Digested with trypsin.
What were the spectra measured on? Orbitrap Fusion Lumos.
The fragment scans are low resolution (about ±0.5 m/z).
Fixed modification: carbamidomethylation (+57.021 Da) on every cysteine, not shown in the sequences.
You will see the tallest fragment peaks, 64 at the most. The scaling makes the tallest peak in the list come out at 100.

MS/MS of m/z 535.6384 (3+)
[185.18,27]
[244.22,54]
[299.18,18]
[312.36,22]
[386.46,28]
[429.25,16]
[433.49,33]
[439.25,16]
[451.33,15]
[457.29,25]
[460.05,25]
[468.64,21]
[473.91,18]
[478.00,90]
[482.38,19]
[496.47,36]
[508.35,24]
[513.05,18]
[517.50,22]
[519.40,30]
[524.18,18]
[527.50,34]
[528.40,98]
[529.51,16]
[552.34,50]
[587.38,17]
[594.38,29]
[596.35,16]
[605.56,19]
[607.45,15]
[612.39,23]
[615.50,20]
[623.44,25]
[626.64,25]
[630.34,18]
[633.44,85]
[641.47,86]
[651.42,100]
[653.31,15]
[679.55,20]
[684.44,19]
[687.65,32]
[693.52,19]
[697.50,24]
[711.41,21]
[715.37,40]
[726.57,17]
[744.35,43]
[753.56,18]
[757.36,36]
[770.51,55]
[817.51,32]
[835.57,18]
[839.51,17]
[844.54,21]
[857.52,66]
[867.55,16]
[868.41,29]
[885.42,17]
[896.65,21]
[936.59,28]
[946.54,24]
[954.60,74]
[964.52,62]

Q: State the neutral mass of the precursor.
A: 1603.893 Da. Working: subtract the proton mass 1.00728 from the m/z, then multiply by 3.

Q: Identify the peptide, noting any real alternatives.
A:
1. VITHTVPSELANVPK [confident]

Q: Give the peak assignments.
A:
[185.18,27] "a_2"
[244.22,54] "y_2"
[299.18,18] "unassigned"
[312.36,22] "unassigned"
[386.46,28] "unassigned"
[429.25,16] "y_8++"
[433.49,33] "unassigned"
[439.25,16] "unassigned"
[451.33,15] "b_4"
[457.29,25] "y_4"
[460.05,25] "unassigned"
[468.64,21] "unassigned"
[473.91,18] "b_9-H2O++"
[478.00,90] "y_9++"
[482.38,19] "unassigned"
[496.47,36] "unassigned"
[508.35,24] "unassigned"
[513.05,18] "unassigned"
[517.50,22] "unassigned"
[519.40,30] "unassigned"
[524.18,18] "unassigned"
[527.50,34] "y_10++"
[528.40,98] "y_5"
[529.51,16] "y_5 13C"
[552.34,50] "b_5"
[587.38,17] "unassigned"
[594.38,29] "unassigned"
[596.35,16] "unassigned"
[605.56,19] "unassigned"
[607.45,15] "unassigned"
[612.39,23] "unassigned"
[615.50,20] "unassigned"
[623.44,25] "unassigned"
[626.64,25] "unassigned"
[630.34,18] "unassigned"
[633.44,85] "b_6-H2O"
[641.47,86] "y_6"
[651.42,100] "b_6"
[653.31,15] "unassigned"
[679.55,20] "unassigned"
[684.44,19] "unassigned"
[687.65,32] "unassigned"
[693.52,19] "unassigned"
[697.50,24] "unassigned"
[711.41,21] "unassigned"
[715.37,40] "unassigned"
[726.57,17] "unassigned"
[744.35,43] "unassigned"
[753.56,18] "y_14++"
[757.36,36] "unassigned"
[770.51,55] "y_7"
[817.51,32] "unassigned"
[835.57,18] "b_8"
[839.51,17] "y_8-H2O"
[844.54,21] "unassigned"
[857.52,66] "y_8"
[867.55,16] "unassigned"
[868.41,29] "unassigned"
[885.42,17] "unassigned"
[896.65,21] "unassigned"
[936.59,28] "y_9-H2O or a_9"
[946.54,24] "b_9-H2O"
[954.60,74] "y_9"
[964.52,62] "b_9"

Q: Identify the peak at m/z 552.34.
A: m/z 552.34 is labelled b_5, which refers to the first 5 residues (VITHT), charge 1+.